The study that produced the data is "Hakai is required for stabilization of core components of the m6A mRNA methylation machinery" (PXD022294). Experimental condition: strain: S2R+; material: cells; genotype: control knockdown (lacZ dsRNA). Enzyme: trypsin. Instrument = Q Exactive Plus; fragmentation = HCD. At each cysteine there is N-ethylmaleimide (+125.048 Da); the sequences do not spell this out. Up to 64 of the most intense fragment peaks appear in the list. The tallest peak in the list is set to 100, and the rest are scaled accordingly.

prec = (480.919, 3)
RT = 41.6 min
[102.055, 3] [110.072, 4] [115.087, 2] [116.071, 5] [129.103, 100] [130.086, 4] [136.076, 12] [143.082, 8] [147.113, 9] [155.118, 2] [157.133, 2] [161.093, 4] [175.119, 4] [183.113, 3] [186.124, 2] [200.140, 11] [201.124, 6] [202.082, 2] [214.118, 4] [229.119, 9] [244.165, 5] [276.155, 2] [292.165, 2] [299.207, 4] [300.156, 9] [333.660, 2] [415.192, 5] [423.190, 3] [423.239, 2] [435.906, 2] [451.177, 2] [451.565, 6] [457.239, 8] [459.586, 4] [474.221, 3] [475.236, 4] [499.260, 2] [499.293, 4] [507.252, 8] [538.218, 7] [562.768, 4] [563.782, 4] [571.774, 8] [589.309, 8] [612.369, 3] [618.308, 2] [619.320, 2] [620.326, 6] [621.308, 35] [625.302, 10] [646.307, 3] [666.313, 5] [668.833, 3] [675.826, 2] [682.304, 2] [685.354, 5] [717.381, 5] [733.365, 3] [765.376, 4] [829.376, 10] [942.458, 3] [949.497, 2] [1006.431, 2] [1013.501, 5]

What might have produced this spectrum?
AKVEAIYKDM(+15.99)EK - 0.99

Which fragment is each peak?
102.06: immonium E
129.10: y1-18
130.09: y1-17
136.08: immonium Y
147.11: y1
183.11: b2-17
200.14: b2
276.16: y2
299.21: b3
300.16: int VEA
333.66: y5^2
415.19: y6^2
423.19: y3
457.24: y11^3
459.59: p-64^3
474.22: y4-64
507.25: y8^2
538.22: y4
562.77: y9-18^2
571.77: y9^2
589.31: y10-64^2
612.37: b6
621.31: y10^2
666.31: y5
685.35: y11^2
765.38: y6-64
829.38: y6
942.46: y7
949.50: y8-64
1013.50: y8